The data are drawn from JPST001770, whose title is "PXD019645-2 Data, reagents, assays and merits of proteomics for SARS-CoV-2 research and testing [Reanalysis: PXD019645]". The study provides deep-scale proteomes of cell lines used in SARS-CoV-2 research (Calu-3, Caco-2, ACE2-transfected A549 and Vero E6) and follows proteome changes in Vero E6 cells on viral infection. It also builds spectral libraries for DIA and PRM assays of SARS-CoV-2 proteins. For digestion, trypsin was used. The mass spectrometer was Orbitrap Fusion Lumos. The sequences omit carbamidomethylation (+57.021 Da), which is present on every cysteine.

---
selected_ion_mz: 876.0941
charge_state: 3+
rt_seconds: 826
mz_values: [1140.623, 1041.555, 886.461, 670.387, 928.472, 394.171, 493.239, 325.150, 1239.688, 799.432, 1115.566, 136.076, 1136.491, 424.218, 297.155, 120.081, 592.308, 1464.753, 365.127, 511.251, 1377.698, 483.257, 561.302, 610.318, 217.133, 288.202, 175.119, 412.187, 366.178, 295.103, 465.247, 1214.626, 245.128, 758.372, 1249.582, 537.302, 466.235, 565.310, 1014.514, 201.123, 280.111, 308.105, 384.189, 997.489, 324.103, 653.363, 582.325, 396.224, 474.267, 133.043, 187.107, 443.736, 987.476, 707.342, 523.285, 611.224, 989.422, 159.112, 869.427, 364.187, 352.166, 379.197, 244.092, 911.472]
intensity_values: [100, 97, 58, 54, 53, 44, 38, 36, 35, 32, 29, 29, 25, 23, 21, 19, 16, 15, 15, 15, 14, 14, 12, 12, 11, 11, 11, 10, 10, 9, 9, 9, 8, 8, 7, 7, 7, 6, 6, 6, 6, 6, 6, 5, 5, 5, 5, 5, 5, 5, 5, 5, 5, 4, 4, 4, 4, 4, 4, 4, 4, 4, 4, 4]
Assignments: Imm-F (120.08), Imm-Y (136.08), a2 (217.13), b2 (245.13), internal-YVT (364.19), y7²⁺ (443.74), y4 (561.30), b5 (592.31), b6 (707.34), y7-NH3 (869.43), y7 (886.46), y8-NH3 (997.49), y8 (1014.51), y9 (1115.57), b10 (1136.49), y10 (1214.63), b11 (1249.58), y11 (1377.70)
Likeliest peptide: FPFSIDQEGDIYVTQPLDREEK [90%]
PTMs: none
Theoretical neutral mass: 2625.2599 Da
Backbone bonds with an ion: 10 of 21
Measured neutral mass: 2625.260 Da
Stretches of unproven order: F1-P2, F3-I5, Q7-D10, P16-D18, R19-K22